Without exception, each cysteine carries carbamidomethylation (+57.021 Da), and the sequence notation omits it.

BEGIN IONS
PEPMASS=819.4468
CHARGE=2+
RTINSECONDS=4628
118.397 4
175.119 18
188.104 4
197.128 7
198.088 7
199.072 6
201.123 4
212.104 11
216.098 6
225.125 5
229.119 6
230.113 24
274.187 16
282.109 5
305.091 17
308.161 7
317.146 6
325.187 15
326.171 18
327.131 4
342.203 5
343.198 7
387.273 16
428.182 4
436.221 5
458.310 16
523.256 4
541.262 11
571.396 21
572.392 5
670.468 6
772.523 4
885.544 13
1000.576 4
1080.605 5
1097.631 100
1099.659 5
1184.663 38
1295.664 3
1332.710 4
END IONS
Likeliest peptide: [-17.0265]-QLTQSPDNTVLALVR
Reliability: secure, 99%
Modified residues: cyclisation to pyroglutamate on the N-terminus
Monoisotopic mass: 1636.8784 Da
Source protein: NAD(P)-binding protein (SMACR_07893, A0A8S8ZHY4)
Residues: 20-34
Species: Sordaria macrospora
Peaks accounted for:
y1 175.12
int(QS-28) 188.10
a2 197.13
int(QS-18) 198.09
int(TV) 201.12
int(TQ-18) 212.10
int(QS) 216.10
b2 225.13
int(TQ) 230.11
y2 274.19
b3-18 308.16
int(TQS) 317.15
int(LTQ-18) 325.19
b3 326.17
int(PDN) 327.13
int(LTQ) 343.20
y3 387.27
b4-18 436.22
y4 458.31
b5-18 523.26
b5 541.26
y5 571.40
y6 670.47
y8 885.54
y9 1000.58
y10-17 1080.61
y10 1097.63
y11 1184.66

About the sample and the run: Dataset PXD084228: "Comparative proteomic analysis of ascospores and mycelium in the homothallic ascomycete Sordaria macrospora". The sample was prepared from Sordaria macrospora. Sample conditions: genotype: wild type; medium: SWG medium. Peptides were generated by digestion with trypsin. Recorded with HCD fragmentation (instrument: Q Exactive HF).